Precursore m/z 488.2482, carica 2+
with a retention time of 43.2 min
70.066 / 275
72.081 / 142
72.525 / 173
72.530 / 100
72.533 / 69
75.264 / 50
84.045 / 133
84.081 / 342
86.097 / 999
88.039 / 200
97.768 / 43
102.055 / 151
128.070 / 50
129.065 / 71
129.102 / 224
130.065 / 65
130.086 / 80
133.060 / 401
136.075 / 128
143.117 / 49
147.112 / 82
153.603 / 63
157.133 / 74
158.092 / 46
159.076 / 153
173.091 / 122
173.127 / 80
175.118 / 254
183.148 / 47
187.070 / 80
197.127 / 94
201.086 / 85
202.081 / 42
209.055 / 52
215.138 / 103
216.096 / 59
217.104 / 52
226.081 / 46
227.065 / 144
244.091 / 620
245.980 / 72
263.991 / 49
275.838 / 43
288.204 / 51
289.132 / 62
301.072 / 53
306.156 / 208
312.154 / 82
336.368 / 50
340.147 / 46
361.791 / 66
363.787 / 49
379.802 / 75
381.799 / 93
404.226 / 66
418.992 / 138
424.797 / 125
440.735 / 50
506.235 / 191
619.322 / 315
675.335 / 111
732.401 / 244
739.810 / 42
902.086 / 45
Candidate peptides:
* DQILAEMR, probability 0.99
Chemical formula: C40H70N12O14S
Theoretical neutral mass: 974.4855 Da
Precursor mass error: -3.8 ppm
Bonds covered: 5 of 7
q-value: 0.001
Species: Nitrospira moscoviensis
Precursor neutral mass: 974.482 Da
Matched peaks:
L/I immonium 86.097
b(2) 244.091
y(5) 619.322
y(1) 175.118
y(6) 732.401
y(2) 306.156
a(1) 88.039
y(4) 506.235
E immonium 102.055
b(2)-NH3 227.065
E-H2O immonium 84.045
int AE-CO 173.091
int AE 201.086
y(2)-NH3 289.132
a(2) 216.096
b(3)-NH3 340.147
b(2)-H2O 226.081
y(1)-NH3 158.092

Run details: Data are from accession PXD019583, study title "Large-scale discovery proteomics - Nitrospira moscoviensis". The material is from Nitrospira moscoviensis. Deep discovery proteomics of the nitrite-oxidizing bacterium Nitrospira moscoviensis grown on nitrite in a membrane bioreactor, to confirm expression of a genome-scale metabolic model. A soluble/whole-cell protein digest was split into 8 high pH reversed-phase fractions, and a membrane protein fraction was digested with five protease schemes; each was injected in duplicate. Experimental condition: run type: fraction series; strain: M-1; genome: NZ_CP011801.1; material: cells; medium: NOB mineral salts medium with nitrite; setting: membrane bioreactor, steady state; extract: soluble protein fraction, high pH reversed-phase fractionated; fraction: high pH fraction 2. Protein digestion was performed with trypsin. Instrument used: Q Exactive.